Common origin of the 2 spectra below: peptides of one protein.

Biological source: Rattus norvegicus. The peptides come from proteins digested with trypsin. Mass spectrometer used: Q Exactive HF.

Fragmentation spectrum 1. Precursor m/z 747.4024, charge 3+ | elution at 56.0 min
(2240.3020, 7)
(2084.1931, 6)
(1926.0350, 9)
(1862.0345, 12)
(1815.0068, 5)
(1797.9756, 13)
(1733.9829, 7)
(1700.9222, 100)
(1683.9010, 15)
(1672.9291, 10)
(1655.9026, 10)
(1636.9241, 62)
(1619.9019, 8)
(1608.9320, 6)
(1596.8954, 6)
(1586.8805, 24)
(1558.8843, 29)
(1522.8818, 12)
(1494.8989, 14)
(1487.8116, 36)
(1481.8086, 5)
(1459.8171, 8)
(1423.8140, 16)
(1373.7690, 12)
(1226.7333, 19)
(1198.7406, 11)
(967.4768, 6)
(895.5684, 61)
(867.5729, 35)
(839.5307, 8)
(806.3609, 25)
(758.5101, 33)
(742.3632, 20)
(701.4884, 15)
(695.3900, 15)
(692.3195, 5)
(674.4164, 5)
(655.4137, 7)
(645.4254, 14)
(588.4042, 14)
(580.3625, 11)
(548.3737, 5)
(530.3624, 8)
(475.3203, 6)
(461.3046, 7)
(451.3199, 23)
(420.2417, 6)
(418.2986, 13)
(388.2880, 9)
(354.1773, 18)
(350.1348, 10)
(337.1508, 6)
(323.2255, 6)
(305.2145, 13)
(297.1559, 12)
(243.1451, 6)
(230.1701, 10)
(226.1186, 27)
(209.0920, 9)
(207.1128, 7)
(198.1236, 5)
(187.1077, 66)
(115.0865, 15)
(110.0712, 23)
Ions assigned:
110.0712: imm H
187.1077: y_2
198.1236: int. PQ-CO
226.1186: int. PQ
297.1559: y_3-H2O
305.2145: cleaved tag
354.1773: int. PQQ
418.2986: b_1
475.3203: b_2
588.4042: b_3
692.3195: int. PPHM(+15.99)NV
701.4884: b_4
758.5101: b_5
867.5729: a_6
895.5684: b_6
1198.7406: a_9
1226.7333: b_9
1373.7690: b_10
1423.8140: b_11-CH4SO
1459.8171: a_11
1487.8116: b_11
1522.8818: b_12-CH4SO
1558.8843: a_12
1586.8805: b_12
1636.9241: b_13-CH4SO
1672.9291: a_13
1683.9010: b_13-NH3
1700.9222: b_13
1733.9829: b_14-CH4SO
1797.9756: b_14
1862.0345: b_15-CH4SO
1926.0350: b_15
Best candidate: (+304.21)-IGLLGHPPHM(+15.99)NVNPQQPA
ID confidence: 0.99

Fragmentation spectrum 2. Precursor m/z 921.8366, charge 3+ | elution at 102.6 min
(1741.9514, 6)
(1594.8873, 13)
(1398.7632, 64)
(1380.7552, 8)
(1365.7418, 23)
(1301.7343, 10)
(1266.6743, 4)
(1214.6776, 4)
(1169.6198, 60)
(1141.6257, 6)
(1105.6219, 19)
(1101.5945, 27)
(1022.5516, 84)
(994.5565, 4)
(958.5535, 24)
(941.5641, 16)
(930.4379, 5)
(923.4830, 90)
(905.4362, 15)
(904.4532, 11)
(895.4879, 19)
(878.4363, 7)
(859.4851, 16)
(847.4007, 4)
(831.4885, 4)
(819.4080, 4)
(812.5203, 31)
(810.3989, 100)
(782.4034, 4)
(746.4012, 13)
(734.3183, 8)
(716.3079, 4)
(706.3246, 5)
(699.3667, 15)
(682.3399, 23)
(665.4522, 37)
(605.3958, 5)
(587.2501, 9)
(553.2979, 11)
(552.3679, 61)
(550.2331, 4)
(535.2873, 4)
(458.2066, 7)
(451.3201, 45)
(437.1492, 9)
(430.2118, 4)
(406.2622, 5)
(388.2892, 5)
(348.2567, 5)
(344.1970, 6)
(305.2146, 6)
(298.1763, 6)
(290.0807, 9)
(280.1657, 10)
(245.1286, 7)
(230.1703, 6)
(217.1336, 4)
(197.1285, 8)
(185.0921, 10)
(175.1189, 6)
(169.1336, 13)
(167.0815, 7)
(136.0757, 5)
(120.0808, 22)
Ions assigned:
120.0808: imm F
167.0815: int. PS-H2O
169.1336: int. PV-CO
185.0921: int. PS
197.1285: int. PV
217.1336: int. FP-CO
245.1286: int. FP
280.1657: int. PSI-H2O
290.0807: int. C(+57.02)E
298.1763: int. PSI
305.2146: cleaved tag
344.1970: int. VFP
406.2622: b_1
437.1492: int. C(+57.02)EF
451.3201: y_1
458.2066: int. PSIC(+57.02)
535.2873: b_2-H2O
550.2331: int. IC(+57.02)EF
552.3679: y_2
553.2979: b_2
587.2501: int. PSIC(+57.02)E
665.4522: y_3
682.3399: b_3
734.3183: int. PSIC(+57.02)EF
746.4012: b_4-CH4SO
782.4034: a_4
810.3989: b_4
812.5203: y_4
859.4851: b_5-CH4SO
895.4879: a_5
923.4830: b_5
941.5641: y_5
958.5535: b_6-CH4SO
994.5565: a_6
1022.5516: b_6
1101.5945: y_6
1105.6219: b_7-CH4SO
1141.6257: a_7
1169.6198: b_7
1214.6776: y_7
1266.6743: b_8
1365.7418: b_9
1380.7552: y_9-H2O
1398.7632: y_9
1594.8873: y_11
1741.9514: y_12
Best candidate: (+304.21)-TM(+15.99)EQIVFPVPSIC(+57.02)EFLTK(+304.21)
ID confidence: 0.99

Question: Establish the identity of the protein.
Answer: Inositol 1,4,5-trisphosphate-gated calcium channel ITPR1 (Itpr1, P29994).